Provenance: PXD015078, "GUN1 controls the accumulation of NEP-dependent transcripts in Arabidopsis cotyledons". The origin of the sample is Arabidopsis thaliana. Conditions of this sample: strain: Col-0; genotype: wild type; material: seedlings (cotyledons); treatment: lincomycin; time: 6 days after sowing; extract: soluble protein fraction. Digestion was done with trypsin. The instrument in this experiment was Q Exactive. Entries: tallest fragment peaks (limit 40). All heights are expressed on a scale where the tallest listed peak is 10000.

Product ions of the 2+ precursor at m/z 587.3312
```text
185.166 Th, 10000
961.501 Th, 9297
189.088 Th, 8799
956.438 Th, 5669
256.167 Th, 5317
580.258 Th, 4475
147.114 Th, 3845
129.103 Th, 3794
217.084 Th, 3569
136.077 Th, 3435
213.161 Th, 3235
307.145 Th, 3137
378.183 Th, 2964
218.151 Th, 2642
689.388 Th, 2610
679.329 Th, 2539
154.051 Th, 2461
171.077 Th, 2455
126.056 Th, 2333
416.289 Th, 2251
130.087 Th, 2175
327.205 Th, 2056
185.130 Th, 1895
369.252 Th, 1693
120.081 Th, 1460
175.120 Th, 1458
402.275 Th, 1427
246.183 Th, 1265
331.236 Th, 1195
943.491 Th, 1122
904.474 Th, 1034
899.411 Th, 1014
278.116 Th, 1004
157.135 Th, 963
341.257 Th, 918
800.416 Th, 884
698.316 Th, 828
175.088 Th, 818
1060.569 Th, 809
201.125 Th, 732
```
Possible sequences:
* LVGSQTGN[+0.9840]GIVK	0.95
Calculated mass: 1172.6401 Da | Mass error: +6.6 ppm | Share of listed intensity explained: 39% | Bond coverage: 7 of 11
Assignments: [(147.114, "y1 +K"), (246.183, "y2 +V"), (416.289, "y4 +GI"), (689.388, "y7 +TGN[+0.9840]"), (904.474, "y9 +SQ"), (961.501, "y10 +G"), (1060.569, "y11 +V"), (213.161, "b2 +LV"), (129.103, "y1-H2O"), (130.087, "y1-NH3"), (341.257, "y3-H2O"), (800.416, "y8-NH3"), (943.491, "y10-H2O"), (185.166, "a2")]